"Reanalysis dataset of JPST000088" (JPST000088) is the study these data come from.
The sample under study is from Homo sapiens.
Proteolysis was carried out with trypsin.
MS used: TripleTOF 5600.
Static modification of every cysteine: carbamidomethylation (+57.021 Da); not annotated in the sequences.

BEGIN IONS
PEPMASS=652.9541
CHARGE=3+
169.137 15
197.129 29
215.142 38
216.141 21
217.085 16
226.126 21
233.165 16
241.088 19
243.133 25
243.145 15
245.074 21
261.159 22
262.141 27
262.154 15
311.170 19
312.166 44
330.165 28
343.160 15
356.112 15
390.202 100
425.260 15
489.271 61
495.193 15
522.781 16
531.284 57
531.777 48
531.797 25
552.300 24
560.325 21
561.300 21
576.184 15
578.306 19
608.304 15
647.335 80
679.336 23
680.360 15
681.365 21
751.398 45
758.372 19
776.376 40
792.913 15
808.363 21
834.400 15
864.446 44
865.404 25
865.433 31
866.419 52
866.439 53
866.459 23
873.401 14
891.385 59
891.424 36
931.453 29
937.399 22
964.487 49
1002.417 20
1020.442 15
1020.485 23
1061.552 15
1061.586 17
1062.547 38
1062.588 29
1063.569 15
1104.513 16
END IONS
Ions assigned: 262.141 = y2 +DK | 390.202 = y4 +GA | 489.271 = y5 +V | 647.335 = y7 +SA | 776.376 = y8 +E | 1020.442 = y10 +ED | 243.133 = b2 +LE | 330.165 = b3 +S | 808.363 = b7 | 937.399 = b8 +E | 758.372 = y8-H2O | 873.401 = y9-H2O | 215.142 = a2 | 343.160 = int. VGAD
Candidates:
1. LESLYSDEEDESAVGADK [99%]
Elemental formula: C81H125N19O37; Monoisotopic mass: 1955.8484 Da; Mass error: -4.0 ppm; Share of listed intensity explained: 28%; From protein: Solute carrier family 12 member 4 (SLC12A4, Q9UP95); Position in protein: 962-979; Residues whose order the peaks leave open: L1-E2, L4-D7, E9-D10, S12-A13, G15-A16, D17-K18